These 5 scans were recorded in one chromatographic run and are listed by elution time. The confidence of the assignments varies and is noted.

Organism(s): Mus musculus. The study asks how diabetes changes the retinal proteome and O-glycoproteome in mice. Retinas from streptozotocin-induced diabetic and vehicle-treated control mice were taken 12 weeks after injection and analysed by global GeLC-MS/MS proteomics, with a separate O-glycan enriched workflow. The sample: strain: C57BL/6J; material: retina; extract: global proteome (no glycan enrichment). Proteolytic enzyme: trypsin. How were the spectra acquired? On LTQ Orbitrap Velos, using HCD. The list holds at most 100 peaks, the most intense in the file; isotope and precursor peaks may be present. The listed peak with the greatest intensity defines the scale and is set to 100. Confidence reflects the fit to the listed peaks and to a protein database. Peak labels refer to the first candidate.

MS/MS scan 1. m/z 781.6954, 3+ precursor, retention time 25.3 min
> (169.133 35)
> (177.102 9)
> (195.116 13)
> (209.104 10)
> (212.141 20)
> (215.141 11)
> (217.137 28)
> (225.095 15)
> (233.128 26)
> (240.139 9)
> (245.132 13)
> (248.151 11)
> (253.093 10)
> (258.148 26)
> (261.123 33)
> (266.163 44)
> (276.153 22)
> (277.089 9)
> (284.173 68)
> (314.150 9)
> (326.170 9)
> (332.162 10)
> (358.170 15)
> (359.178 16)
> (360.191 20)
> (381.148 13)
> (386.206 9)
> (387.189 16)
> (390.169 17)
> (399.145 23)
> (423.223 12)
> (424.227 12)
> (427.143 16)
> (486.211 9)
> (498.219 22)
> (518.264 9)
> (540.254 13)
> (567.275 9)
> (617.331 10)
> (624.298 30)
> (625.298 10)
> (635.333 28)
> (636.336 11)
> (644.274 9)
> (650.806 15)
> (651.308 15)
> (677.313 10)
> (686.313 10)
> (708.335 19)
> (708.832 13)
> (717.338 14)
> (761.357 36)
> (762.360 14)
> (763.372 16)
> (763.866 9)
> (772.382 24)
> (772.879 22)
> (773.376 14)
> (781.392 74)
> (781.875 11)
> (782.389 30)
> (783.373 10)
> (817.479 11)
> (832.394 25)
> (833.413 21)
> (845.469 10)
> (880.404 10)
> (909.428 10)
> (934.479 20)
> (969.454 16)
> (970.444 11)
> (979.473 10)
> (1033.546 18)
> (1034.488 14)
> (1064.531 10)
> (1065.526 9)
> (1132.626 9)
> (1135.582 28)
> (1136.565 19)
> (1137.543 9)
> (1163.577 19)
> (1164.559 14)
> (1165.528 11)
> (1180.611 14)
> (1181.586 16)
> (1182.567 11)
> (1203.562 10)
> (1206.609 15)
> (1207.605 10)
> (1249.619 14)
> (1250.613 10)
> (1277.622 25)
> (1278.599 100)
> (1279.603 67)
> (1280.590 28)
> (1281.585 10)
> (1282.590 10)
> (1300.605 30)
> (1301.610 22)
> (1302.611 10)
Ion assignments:
m/z 761.36: y6
m/z 624.30: y5
m/z 1300.61: y11
m/z 258.15: y2-H2O
m/z 832.39: y7
m/z 1301.61: y11 iso1
m/z 276.15: y2
m/z 212.14: b2-CH4SO
m/z 390.17: int M[Oxidation]EI
m/z 969.45: y8
m/z 427.14: int VDD[Dehydrated]D
m/z 387.19: y3-NH3
m/z 358.17: b6-NH3 2+
m/z 651.31: y11 2+ iso1
m/z 650.81: y11 2+
m/z 762.36: y6 iso1
m/z 540.25: int PSFHA
m/z 970.44: b17 2+
m/z 1302.61: y11 iso2
m/z 677.31: int PSFHAH
m/z 332.16: int PSF
m/z 979.47: b9-CH4SO
m/z 880.40: b8-CH4SO
m/z 617.33: b5
m/z 625.30: y5 iso1
m/z 1203.56: y10
m/z 567.28: y4
m/z 386.21: y3-H2O
m/z 518.26: b4
m/z 314.15: int PSF-H2O
m/z 486.21: int HGYQ
Ranking: {"KM[Oxidation]EIVDD[Dehydrated]DVPSFHAHGYQEK": "30%", "KM[Oxidation]EIVD[Dehydrated]DDVPSFHAHGYQEK": "30%", "KM[Oxidation]EIVDDD[Dehydrated]VPSFHAHGYQEK": "30%"}
These differ only in where the modification sits.

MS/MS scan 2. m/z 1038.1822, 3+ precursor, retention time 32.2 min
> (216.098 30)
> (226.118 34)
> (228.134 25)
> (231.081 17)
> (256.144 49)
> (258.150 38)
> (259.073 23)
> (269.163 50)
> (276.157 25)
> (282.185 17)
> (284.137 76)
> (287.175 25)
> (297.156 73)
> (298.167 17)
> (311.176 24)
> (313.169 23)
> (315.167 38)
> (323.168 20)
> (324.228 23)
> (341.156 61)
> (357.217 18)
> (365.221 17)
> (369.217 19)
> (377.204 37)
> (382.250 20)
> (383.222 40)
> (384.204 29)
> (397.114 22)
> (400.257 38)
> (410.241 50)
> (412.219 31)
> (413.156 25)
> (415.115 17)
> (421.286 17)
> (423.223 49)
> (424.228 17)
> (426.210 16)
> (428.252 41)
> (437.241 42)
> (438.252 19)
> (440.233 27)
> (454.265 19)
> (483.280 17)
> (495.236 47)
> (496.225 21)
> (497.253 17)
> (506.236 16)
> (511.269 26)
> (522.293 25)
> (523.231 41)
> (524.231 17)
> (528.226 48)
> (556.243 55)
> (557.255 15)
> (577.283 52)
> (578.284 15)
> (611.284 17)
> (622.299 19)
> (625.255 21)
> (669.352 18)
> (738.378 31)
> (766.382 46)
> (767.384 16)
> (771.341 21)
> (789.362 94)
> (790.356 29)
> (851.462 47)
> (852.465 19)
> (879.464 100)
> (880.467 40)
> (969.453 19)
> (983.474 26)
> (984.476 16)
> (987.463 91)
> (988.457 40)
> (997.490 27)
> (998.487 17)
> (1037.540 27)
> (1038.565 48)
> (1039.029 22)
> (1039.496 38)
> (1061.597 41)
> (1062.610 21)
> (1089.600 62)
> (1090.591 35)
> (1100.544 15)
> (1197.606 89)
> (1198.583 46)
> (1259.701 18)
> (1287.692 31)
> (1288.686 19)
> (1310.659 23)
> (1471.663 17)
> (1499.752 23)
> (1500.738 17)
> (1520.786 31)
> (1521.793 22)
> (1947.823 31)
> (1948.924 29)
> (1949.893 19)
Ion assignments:
m/z 297.16: b4-H2O
m/z 410.24: b5-H2O
m/z 423.22: y3
m/z 428.25: b5
m/z 315.17: b4
m/z 400.26: a5
m/z 216.10: b3
m/z 983.47: y8
m/z 276.16: y2
m/z 522.29: y4
m/z 669.35: y5
m/z 424.23: y3 iso1
m/z 984.48: y8 iso1
Ranking: {"AGSVLVQAGPWVGYE[Methyl]QANC[Carbamidomethyl]KGEQFVFEK": "25%", "AGSVLVQAGPWVGYEQANC[Carbamidomethyl]KGE[Methyl]QFVFEK": "5%"}
These differ only in where the modification sits.

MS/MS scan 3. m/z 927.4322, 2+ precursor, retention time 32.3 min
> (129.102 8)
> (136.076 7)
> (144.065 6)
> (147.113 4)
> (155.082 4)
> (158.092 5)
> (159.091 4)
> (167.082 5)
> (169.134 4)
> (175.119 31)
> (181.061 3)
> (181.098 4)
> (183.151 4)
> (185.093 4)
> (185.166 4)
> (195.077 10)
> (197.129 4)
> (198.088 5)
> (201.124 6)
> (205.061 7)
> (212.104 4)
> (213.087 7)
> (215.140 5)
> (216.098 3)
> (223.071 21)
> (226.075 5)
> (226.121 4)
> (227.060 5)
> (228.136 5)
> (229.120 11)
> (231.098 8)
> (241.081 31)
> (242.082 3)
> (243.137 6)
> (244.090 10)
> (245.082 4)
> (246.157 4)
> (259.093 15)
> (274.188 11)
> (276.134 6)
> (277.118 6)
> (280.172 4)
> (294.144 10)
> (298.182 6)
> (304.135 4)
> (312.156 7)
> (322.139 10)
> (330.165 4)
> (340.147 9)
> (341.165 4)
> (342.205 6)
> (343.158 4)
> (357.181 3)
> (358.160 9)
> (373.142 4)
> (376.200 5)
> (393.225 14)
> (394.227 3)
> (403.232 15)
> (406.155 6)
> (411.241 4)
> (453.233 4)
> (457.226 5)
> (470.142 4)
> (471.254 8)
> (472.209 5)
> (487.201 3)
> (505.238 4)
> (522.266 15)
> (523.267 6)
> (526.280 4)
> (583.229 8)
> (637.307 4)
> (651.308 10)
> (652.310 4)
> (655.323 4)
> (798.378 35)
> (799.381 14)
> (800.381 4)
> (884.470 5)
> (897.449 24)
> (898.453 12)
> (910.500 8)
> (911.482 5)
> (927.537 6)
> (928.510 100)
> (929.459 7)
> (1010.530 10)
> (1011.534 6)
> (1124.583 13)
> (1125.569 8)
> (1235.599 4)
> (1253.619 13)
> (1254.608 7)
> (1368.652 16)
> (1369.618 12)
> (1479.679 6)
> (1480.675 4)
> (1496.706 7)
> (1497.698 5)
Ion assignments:
m/z 798.38: y6
m/z 175.12: y1
m/z 241.08: b2-H2O
m/z 897.45: y7
m/z 1368.65: y11
m/z 522.27: y4
m/z 259.09: b2
m/z 393.23: y3
m/z 799.38: y6 iso1
m/z 1124.58: y9
m/z 1253.62: y10
m/z 898.45: y7 iso1
m/z 1010.53: y8
m/z 651.31: y5
m/z 340.15: b3-H2O
m/z 358.16: b3
m/z 231.10: a2
m/z 1496.71: y12
m/z 1011.53: y8 iso1
m/z 144.07: a1
m/z 1479.68: y12-NH3
m/z 523.27: y4 iso1
m/z 277.12: int FE
m/z 228.14: int VQ
m/z 1497.70: y12 iso1
m/z 158.09: y1-NH3
m/z 376.20: y3-NH3
m/z 800.38: y6 iso2
m/z 1480.68: y12-NH3 iso1
m/z 246.16: y2
m/z 505.24: y4-NH3
m/z 1235.60: y10-H2O
m/z 652.31: y5 iso1
m/z 330.17: a3
m/z 394.23: y3 iso1
Ranking: {"[Acetyl]-ESVQDENLVFEEFAR": "90%"}
Mods: acetylation on the N-terminus
Molecular formula: C81H120N20O30

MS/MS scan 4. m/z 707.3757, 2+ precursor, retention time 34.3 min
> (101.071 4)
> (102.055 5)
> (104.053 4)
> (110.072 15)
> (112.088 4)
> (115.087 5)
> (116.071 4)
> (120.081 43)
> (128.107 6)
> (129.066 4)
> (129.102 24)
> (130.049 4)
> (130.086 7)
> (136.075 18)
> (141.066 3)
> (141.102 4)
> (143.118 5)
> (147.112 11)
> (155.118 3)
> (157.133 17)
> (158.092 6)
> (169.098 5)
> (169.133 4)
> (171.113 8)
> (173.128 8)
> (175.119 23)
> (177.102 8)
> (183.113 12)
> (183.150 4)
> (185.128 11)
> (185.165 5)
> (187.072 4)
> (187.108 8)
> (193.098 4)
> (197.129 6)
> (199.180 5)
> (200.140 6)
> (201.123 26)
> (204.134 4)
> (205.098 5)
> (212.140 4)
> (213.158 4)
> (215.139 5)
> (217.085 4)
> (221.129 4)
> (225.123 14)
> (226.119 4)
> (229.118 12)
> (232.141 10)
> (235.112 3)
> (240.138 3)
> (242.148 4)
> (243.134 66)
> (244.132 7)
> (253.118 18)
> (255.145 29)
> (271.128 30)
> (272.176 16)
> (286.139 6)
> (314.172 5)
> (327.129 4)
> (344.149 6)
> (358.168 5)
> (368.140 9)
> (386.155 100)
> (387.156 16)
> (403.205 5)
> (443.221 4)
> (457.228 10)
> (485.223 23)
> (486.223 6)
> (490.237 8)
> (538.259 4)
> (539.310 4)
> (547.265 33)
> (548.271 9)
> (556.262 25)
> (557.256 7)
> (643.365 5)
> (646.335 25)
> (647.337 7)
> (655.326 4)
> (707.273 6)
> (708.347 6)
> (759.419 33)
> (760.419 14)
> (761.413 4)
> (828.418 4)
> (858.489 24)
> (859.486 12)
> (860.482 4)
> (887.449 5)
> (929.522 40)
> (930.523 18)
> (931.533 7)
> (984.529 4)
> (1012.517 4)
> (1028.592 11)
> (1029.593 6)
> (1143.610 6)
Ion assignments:
m/z 386.16: b3
m/z 243.13: a2
m/z 929.52: y9
m/z 759.42: y7
m/z 547.27: y5
m/z 271.13: b2
m/z 255.15: y2-NH3
m/z 201.12: int LD-CO
m/z 556.26: b5
m/z 646.34: y6
m/z 858.49: y8
m/z 175.12: y1
m/z 485.22: b4
m/z 930.52: y9 iso1
m/z 253.12: b2-H2O
m/z 387.16: b3 iso1
m/z 272.18: y2
m/z 760.42: y7 iso1
m/z 859.49: y8 iso1
m/z 229.12: int LD
m/z 1028.59: y10
m/z 457.23: a4
m/z 368.14: b3-H2O
m/z 548.27: y5 iso1
m/z 171.11: int VA
m/z 490.24: y4
m/z 647.34: y6 iso1
m/z 931.53: y9 iso2
m/z 158.09: y1-NH3
m/z 486.22: b4 iso1
m/z 1029.59: y10 iso1
m/z 1143.61: y11
m/z 286.14: int DVA
m/z 185.17: int VL-CO
m/z 143.12: int VA-CO
m/z 403.21: y3
m/z 130.05: a1
m/z 860.48: y8 iso2
m/z 213.16: int VL
m/z 104.05: immonium M
m/z 538.26: b5-H2O
m/z 655.33: b6
m/z 112.09: immonium R-NH3
Ranking: {"[Acetyl]-DLDVAVLVGSMPR": "75%"}

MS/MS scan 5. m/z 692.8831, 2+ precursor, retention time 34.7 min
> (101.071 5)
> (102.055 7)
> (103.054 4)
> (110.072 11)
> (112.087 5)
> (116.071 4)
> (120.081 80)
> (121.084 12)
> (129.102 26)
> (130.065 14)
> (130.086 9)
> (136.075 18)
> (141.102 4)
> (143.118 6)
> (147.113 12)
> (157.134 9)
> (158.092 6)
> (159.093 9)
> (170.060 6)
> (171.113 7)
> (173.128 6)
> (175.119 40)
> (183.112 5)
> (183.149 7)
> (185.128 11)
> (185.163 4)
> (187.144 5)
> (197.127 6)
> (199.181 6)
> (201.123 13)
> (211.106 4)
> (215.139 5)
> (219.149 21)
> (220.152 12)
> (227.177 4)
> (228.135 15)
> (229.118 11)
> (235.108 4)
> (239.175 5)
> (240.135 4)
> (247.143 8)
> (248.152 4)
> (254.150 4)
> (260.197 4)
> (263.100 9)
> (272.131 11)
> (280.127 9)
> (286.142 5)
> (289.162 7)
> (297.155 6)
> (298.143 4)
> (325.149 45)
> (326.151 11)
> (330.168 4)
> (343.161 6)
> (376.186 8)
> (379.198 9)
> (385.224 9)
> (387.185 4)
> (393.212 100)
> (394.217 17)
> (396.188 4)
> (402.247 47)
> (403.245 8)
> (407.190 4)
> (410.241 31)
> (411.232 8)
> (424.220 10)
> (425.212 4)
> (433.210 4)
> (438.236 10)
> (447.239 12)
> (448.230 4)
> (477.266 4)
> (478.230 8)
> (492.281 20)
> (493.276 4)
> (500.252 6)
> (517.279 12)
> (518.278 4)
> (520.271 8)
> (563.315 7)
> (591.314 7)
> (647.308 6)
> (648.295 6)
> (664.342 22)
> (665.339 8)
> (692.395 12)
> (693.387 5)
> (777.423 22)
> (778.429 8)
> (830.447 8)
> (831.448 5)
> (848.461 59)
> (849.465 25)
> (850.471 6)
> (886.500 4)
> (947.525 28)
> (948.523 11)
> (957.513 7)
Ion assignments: none
Ranking: no confident match